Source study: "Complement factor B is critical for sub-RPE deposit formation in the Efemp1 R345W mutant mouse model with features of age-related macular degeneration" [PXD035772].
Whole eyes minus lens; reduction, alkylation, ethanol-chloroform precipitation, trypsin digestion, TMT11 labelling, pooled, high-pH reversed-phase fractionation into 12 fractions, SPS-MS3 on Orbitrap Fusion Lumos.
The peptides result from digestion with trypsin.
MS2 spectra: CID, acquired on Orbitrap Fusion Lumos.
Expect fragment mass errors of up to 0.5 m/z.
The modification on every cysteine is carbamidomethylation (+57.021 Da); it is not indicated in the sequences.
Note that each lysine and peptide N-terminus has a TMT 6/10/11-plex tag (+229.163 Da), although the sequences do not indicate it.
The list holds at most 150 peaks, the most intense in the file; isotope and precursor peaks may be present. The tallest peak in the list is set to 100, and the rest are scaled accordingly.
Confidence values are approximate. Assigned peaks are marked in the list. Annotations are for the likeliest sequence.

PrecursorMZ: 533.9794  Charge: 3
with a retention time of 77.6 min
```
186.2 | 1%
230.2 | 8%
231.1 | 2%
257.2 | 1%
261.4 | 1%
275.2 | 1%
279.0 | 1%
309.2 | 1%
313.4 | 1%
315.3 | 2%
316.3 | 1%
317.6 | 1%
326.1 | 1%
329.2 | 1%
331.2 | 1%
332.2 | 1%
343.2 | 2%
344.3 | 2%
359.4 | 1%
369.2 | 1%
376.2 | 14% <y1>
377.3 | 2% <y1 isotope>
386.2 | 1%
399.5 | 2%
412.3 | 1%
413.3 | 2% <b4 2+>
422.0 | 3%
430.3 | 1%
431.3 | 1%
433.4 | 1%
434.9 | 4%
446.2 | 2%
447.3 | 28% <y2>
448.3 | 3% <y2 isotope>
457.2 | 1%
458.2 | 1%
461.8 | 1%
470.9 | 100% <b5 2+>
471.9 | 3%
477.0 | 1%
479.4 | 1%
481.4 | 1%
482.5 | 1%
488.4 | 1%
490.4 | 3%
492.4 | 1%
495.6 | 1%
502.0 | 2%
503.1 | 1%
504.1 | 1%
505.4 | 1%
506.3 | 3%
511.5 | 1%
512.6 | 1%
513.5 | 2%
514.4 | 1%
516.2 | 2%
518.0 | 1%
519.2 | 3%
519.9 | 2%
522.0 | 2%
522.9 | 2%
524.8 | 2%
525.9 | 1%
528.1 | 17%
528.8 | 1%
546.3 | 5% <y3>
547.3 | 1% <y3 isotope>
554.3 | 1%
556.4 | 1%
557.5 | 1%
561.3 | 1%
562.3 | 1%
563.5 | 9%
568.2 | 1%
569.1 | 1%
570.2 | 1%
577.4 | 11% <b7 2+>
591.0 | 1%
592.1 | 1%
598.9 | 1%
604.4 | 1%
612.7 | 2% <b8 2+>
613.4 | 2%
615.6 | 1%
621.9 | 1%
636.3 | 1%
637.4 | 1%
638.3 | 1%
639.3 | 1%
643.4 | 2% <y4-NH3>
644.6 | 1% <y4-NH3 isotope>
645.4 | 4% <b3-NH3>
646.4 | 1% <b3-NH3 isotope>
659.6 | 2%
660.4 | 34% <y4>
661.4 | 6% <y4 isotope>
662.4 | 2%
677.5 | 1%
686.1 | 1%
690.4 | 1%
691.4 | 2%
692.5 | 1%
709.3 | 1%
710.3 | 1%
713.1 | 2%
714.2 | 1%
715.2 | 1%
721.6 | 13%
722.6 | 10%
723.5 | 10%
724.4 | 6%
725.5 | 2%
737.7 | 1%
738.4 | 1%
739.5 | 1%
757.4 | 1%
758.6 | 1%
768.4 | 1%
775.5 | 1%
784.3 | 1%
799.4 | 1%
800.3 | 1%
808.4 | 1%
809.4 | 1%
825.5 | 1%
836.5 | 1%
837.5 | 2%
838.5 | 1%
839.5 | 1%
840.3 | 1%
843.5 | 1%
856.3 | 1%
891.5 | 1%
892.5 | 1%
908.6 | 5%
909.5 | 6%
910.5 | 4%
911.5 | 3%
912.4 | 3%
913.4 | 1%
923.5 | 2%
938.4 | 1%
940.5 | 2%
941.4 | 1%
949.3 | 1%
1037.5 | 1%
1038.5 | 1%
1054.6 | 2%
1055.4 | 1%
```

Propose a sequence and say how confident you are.
RYIYDNVAK (0.99)

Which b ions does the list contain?
b4, b5, b7 and b8.

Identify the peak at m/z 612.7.
m/z 612.7: b8 2+, the first 8 residues (RYIYDNVA), charge 2+.

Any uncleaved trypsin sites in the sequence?
1, located after R1.

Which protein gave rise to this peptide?
Reticulocalbin-1 (Rcn1, Q05186), residues 108 to 116.